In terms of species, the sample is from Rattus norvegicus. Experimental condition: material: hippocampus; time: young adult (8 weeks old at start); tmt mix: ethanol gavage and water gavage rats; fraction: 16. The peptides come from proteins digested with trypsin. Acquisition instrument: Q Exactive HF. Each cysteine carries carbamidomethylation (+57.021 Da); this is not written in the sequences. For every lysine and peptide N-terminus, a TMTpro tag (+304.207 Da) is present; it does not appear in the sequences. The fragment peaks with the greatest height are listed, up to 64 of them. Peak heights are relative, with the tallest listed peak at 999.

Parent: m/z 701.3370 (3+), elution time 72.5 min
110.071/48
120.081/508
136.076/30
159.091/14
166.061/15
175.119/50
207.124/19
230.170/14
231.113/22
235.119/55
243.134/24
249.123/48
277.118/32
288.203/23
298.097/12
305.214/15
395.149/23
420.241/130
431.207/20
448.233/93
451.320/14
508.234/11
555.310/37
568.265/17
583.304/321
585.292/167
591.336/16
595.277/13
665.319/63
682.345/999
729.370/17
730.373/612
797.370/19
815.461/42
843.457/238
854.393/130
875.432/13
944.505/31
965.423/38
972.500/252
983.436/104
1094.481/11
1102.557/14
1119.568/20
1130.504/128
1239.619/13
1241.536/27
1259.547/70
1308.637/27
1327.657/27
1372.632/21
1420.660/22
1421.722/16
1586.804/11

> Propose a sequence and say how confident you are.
{"DYFLEFEGDPHCLR": "99%"}

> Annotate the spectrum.
mz,ion
682.345,y5
730.373,b3
120.081,imm F
583.304,b2
972.500,b5
843.457,b4
585.292,y4
420.241,b1
854.393,y7
1130.504,y9
983.436,y8
448.233,y3
1259.547,y10
665.319,y5-17
235.119,internal PH
175.119,y1
110.071,imm H
249.123,internal EF-28
815.461,a4
965.423,y8-18
555.310,a2
277.118,internal EF
944.505,a5
136.076,imm Y
1241.536,y10-18
243.134,internal LE
288.203,y2
395.149,internal PHC
1420.660,b9
1372.632,y11
431.207,y3-17
1119.568,b6
797.370,y6
207.124,internal PH-28
568.265,y4-17
305.214,tag ion
298.097,internal HC
508.234,internal PHCL

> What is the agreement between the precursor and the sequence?
The expected m/z is 701.3373, making the error -0.4 ppm.

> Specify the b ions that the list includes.
b1, b2, b3, b4, b5, b6 and b9.